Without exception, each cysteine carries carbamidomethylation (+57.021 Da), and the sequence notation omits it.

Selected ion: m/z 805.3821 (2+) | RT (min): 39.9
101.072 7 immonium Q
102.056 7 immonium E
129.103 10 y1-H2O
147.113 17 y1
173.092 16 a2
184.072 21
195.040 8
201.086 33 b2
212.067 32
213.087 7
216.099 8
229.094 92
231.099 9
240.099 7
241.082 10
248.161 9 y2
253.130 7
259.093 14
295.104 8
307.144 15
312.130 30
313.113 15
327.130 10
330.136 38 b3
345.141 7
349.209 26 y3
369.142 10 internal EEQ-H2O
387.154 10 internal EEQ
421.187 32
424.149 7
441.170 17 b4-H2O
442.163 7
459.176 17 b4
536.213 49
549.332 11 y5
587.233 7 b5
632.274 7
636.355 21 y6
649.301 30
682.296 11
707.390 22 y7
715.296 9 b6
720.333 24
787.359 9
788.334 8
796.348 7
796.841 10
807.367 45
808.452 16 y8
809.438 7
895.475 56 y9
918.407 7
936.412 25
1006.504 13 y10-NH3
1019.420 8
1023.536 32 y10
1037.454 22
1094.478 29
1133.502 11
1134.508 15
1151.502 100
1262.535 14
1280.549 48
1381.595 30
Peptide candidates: {"AEEEQQSTASSITTK": "99%"}
PTMs: none | Bonds covered: 12 of 14 | Neutral mass: 1608.750 Da | Order not fixed by the main ion series: A1-E2, S11-I12

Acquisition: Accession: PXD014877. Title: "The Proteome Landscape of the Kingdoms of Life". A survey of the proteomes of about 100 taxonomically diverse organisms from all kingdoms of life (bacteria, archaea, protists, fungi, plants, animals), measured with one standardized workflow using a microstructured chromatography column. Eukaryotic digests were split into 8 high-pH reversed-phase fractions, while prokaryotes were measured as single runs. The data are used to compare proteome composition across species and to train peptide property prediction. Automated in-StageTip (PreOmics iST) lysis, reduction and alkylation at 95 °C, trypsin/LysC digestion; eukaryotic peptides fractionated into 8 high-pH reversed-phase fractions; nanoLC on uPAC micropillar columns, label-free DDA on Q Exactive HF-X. Sample details: organism: Gallus gallus; fraction: high-pH fraction 7. Digestion was done with trypsin. Peptide fragmentation: HCD.